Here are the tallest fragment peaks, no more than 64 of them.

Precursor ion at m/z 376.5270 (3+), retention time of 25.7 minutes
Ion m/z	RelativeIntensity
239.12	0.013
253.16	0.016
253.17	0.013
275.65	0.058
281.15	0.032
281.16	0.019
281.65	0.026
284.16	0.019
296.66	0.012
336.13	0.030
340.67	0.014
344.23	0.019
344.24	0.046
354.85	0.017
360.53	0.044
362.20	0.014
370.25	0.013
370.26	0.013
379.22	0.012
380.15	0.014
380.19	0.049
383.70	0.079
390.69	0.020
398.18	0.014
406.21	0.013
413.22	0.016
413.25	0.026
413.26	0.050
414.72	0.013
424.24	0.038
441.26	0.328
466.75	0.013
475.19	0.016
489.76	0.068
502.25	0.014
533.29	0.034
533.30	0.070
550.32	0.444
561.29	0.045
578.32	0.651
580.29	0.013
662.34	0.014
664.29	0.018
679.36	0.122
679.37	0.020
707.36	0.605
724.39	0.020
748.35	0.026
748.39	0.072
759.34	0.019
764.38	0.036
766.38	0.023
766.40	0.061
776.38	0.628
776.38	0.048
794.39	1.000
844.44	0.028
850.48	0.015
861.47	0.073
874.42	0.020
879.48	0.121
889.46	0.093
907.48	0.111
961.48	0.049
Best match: IRGNHESLAM [0.99]
Modifications: none | Calculated mass: 1126.5553 Da | Explained intensity: 77% | Bond coverage: 6 of 9 | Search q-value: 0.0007 | Observed mass: 1126.559 Da | Termini: one end was not made by the enzyme
Fragment ions:
253.17,b2-NH3
281.15,b5-NH3++
413.26,a4
424.24,b4-NH3
441.26,b4
489.76,b9++
550.32,a5
561.29,b5-NH3
578.32,b5
679.37,a6
707.36,b6
766.40,a7
776.38,b7-H2O
794.39,b7
879.48,a8
889.46,b8-H2O
907.48,b8
961.48,b9-NH3

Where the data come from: The biological material was derived from Arabidopsis thaliana. Proteins were cut into peptides with chymotrypsin.